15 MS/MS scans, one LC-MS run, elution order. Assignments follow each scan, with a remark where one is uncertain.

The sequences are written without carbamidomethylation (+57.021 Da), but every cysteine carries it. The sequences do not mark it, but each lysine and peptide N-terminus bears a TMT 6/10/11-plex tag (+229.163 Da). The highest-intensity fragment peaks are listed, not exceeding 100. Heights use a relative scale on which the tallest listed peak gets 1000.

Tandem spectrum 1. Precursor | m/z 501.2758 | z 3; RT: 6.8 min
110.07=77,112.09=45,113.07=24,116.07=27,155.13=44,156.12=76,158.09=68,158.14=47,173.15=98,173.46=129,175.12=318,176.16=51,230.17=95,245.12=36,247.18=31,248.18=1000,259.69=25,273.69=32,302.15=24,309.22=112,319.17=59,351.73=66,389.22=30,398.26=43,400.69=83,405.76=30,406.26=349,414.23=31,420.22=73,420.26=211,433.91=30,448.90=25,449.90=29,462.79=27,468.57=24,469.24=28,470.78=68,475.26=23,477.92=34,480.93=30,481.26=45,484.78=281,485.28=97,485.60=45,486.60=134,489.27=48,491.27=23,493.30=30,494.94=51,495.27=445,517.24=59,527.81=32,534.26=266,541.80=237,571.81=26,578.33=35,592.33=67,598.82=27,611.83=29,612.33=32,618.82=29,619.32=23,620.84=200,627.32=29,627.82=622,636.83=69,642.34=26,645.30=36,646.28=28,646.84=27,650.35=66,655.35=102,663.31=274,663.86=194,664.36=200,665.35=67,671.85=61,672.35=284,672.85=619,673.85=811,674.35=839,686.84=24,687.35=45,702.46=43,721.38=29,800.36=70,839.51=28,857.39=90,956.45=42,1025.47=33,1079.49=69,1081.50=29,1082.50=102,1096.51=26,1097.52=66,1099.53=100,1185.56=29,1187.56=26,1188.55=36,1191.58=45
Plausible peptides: no confident match

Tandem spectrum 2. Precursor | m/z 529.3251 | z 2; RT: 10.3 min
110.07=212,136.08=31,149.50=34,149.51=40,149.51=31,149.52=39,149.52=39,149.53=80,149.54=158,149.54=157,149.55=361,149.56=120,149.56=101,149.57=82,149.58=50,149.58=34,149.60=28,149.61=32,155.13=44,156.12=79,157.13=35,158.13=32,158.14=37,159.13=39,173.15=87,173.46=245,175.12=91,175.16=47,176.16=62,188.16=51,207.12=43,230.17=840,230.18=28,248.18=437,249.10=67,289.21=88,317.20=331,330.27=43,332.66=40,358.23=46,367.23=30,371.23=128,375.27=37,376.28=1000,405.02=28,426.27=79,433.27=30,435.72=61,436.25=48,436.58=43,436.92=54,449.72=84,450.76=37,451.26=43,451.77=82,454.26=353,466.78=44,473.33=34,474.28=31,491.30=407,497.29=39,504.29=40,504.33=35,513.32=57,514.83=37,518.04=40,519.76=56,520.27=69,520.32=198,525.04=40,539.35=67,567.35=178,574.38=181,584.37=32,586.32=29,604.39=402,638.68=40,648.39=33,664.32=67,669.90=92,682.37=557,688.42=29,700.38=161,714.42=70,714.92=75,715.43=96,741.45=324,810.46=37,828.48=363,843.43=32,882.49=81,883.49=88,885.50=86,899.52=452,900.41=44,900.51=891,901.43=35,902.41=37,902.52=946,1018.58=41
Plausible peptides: unknown

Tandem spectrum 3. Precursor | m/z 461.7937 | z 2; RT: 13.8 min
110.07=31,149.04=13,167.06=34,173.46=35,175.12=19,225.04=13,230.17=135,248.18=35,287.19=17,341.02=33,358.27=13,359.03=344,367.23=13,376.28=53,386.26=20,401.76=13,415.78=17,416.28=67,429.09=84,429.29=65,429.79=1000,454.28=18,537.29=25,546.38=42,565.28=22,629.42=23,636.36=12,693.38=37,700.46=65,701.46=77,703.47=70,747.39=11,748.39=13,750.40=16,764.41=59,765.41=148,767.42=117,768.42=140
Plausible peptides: none found

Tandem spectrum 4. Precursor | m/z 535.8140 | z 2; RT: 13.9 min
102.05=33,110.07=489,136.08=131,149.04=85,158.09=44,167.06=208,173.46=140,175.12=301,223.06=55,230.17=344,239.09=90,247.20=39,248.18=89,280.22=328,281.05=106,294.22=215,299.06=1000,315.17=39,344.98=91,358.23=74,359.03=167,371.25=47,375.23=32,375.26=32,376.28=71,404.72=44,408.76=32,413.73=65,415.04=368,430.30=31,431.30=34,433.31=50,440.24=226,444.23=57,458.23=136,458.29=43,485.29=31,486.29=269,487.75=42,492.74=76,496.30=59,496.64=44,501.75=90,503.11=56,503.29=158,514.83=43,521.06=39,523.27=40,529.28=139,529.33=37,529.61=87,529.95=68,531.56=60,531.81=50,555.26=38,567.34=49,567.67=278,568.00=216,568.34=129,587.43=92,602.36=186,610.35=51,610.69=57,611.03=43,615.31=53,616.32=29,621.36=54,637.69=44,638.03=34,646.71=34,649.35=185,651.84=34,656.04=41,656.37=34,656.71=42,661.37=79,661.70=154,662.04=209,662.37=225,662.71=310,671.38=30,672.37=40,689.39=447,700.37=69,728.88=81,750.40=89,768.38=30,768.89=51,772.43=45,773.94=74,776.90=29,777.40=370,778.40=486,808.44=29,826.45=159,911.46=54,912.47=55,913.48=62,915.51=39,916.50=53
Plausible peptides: none found

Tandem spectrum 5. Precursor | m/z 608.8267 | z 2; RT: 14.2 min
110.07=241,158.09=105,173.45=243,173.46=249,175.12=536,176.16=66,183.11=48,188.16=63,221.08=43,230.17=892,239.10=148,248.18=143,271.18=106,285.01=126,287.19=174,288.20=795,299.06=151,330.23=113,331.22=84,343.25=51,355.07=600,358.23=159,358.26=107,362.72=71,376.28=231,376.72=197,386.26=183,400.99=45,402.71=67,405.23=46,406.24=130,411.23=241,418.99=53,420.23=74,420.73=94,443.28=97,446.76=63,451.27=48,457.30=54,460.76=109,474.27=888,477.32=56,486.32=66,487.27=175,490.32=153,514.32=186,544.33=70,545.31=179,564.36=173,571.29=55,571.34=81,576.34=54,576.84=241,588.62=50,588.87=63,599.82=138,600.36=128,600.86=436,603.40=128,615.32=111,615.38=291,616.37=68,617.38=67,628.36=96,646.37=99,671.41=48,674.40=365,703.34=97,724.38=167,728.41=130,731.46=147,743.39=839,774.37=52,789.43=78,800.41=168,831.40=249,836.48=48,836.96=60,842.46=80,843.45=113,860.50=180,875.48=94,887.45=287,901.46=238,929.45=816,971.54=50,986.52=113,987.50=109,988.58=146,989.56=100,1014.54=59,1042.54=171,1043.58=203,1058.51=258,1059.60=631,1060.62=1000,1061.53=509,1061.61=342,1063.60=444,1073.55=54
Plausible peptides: unassigned
Part of the spectrum fits: AVTNHSVYCSTK (3+, m/z 608.99): y1 at 376.28, y2 at 477.32, y3 at 564.36, y4 at 724.38, y5 at 887.45, y6 at 986.52, y7 at 1073.55

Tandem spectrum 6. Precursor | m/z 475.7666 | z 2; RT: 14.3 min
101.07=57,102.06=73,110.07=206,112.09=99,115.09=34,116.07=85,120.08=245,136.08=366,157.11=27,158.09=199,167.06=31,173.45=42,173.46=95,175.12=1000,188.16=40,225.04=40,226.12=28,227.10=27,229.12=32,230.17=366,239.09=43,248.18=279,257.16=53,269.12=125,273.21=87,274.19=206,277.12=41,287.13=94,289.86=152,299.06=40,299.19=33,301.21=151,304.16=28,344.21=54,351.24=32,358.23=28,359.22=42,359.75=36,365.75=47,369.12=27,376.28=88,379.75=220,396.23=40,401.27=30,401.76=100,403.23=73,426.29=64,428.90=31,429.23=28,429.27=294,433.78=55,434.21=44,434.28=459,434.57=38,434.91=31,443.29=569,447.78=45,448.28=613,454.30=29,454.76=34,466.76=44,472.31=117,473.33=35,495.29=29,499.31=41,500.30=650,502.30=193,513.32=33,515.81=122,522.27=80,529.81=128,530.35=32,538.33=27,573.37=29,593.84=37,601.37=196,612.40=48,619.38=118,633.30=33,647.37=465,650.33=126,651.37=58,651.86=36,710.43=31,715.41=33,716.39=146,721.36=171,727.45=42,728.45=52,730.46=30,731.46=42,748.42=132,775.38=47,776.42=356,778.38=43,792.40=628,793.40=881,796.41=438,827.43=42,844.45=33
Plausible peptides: unidentified

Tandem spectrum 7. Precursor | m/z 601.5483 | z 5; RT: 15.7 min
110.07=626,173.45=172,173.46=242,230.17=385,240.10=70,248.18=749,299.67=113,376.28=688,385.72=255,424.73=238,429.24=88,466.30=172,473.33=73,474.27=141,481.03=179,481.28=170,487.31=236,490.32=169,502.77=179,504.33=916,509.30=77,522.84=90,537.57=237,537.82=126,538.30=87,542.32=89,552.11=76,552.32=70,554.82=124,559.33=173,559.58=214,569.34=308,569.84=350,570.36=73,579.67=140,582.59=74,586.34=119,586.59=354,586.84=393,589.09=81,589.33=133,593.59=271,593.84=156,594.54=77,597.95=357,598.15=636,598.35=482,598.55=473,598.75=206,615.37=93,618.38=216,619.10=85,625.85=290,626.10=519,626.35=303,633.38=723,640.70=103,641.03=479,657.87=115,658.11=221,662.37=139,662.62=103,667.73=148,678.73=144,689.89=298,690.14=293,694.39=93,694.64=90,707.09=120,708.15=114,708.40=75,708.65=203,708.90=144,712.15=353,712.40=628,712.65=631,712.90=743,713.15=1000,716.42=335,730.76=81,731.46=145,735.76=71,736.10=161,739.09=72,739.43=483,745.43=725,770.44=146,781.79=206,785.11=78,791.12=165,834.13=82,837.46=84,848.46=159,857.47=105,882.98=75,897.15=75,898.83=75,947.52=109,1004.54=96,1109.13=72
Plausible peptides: no reliable match

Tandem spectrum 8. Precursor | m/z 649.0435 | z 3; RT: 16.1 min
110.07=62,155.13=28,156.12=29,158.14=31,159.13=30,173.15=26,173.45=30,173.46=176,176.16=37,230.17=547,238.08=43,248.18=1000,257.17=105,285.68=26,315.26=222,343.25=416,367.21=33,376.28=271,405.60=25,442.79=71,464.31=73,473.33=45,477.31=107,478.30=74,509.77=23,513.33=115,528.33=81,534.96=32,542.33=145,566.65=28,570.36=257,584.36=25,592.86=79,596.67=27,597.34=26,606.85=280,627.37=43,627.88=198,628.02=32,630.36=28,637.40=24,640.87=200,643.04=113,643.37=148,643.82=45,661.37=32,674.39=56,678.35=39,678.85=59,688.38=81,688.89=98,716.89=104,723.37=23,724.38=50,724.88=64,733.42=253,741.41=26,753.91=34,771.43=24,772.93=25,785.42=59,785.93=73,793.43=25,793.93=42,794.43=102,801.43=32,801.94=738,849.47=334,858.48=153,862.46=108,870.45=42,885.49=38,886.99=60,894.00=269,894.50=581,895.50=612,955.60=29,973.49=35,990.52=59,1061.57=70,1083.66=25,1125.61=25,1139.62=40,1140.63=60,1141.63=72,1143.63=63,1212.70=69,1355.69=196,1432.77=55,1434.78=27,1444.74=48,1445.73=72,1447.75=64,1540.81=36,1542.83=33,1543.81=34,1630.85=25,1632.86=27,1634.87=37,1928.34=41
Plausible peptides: no peptide assigned

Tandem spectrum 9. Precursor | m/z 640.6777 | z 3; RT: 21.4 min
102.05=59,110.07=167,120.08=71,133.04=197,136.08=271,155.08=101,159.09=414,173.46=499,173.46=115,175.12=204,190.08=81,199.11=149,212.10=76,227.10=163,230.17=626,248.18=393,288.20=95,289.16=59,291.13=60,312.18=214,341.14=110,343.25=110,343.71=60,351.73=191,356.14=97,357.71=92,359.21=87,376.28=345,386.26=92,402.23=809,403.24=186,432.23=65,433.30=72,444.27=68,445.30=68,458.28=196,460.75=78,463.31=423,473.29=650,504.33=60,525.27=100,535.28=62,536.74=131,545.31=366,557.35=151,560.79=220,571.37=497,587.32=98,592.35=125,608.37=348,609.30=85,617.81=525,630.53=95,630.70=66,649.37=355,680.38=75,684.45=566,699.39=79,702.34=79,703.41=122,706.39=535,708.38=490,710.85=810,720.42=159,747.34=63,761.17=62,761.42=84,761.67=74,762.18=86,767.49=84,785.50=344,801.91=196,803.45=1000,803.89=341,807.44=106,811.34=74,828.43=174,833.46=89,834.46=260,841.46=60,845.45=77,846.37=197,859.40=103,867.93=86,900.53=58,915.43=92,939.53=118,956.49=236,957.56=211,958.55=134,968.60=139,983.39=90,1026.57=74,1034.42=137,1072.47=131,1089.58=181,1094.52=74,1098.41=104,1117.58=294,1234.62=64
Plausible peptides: unknown

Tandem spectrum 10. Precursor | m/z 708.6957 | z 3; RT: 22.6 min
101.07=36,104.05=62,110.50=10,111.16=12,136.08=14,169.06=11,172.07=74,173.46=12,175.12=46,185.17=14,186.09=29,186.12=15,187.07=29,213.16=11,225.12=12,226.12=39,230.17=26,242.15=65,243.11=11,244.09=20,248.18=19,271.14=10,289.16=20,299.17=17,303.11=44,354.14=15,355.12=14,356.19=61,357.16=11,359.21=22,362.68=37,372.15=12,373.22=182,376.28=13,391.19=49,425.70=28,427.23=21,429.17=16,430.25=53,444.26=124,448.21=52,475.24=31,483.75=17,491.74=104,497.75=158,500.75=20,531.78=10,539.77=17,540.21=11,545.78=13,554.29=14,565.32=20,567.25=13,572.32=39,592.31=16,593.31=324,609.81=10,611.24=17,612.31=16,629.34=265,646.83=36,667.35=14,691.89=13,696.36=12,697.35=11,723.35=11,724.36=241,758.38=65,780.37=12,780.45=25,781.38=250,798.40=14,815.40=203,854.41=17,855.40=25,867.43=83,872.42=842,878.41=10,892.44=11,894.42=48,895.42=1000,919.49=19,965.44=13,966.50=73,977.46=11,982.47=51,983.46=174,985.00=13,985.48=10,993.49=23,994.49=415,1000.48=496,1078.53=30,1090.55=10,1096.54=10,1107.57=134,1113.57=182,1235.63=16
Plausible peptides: unidentified

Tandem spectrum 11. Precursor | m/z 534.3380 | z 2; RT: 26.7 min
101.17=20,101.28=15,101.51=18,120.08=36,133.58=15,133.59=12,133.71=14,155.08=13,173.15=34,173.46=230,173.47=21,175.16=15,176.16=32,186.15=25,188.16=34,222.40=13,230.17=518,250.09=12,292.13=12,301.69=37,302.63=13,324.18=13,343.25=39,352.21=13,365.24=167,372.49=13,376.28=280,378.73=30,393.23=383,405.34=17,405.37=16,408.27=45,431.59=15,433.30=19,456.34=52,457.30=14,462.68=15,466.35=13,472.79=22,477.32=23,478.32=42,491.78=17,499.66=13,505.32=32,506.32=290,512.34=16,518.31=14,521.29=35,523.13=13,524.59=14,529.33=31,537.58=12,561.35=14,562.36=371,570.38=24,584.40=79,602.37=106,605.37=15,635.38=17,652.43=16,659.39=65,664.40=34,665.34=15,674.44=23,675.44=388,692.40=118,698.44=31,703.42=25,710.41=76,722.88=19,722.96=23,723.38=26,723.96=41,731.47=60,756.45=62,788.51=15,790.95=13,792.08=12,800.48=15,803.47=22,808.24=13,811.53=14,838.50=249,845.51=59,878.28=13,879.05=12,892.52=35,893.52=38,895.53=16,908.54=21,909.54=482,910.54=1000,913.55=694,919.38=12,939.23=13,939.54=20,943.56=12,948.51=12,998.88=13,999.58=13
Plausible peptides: unassigned
Part of the spectrum fits: IIQFNPGPEK (3+, m/z 534.32): y1 at 376.28, b2 at 456.34, y2 at 505.32, b3 at 584.40, y3 at 602.37, y4 at 659.39, b4 at 731.47, y5 at 756.45, b5 at 845.51, b7 at 999.58

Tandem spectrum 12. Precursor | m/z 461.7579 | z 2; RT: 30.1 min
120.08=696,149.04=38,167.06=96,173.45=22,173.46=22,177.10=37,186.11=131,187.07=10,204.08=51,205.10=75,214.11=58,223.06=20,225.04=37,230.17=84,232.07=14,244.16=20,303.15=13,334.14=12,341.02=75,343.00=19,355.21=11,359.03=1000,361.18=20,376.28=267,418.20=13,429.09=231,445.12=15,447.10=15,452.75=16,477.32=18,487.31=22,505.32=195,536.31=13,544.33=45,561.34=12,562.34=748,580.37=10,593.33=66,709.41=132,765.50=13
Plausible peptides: unidentified

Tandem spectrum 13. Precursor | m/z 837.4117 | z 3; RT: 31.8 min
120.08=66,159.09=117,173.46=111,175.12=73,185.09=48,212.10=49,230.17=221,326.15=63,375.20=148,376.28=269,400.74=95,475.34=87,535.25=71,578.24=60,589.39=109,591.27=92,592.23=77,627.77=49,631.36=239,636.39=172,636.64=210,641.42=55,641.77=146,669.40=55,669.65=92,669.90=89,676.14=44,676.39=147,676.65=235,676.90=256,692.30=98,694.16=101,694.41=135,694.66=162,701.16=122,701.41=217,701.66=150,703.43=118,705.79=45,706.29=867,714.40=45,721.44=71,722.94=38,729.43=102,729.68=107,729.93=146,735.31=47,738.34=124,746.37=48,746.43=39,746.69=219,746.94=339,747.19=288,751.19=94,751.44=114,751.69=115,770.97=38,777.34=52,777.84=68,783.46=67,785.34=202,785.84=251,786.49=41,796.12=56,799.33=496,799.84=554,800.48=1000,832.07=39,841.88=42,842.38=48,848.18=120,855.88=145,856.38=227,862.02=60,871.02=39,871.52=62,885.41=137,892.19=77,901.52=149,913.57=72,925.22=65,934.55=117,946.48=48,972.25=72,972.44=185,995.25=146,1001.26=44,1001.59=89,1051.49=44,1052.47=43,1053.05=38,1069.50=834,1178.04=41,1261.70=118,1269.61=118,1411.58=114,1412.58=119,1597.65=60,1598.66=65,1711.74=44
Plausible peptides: not identified

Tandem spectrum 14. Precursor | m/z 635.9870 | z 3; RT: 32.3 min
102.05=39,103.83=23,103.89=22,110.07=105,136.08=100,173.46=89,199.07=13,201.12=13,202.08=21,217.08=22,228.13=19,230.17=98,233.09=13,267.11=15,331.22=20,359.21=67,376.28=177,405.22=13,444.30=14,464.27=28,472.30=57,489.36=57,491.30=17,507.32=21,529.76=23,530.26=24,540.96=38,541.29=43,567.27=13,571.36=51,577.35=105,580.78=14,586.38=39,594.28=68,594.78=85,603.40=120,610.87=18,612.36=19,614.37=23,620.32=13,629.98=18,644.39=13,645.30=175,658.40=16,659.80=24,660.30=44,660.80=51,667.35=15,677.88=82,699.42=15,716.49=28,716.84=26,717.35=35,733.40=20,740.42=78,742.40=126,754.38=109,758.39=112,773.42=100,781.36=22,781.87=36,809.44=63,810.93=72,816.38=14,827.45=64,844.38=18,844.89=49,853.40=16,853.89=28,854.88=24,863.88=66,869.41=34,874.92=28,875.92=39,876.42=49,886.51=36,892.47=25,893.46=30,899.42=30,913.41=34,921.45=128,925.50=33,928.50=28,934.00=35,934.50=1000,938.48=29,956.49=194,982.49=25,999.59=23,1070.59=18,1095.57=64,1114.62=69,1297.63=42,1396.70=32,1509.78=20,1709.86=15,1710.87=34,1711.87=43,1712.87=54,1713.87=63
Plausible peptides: no peptide assigned

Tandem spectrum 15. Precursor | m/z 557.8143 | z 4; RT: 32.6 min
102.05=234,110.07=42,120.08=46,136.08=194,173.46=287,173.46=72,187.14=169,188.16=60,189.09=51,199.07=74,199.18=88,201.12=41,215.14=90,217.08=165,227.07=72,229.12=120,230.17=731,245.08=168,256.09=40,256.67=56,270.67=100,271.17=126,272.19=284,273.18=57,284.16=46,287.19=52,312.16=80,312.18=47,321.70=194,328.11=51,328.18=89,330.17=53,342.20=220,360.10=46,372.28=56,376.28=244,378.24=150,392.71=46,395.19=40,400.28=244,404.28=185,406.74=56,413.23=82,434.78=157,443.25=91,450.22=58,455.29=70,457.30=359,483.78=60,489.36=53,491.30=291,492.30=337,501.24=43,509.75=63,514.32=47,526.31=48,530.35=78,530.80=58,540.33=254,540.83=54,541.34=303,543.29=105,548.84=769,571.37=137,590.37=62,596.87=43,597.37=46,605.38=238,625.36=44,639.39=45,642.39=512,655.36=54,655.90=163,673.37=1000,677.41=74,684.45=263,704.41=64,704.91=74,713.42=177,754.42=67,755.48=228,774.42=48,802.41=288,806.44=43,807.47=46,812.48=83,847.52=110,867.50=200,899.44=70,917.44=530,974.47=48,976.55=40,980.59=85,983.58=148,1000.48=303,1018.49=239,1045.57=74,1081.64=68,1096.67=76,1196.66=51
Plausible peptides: not identified

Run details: Derived from Homo sapiens. The sample: material: sperm from semen; clinical group: normal. The protein sample was treated with trypsin for digestion. Fragmentation by HCD; spectra measured on Orbitrap Fusion.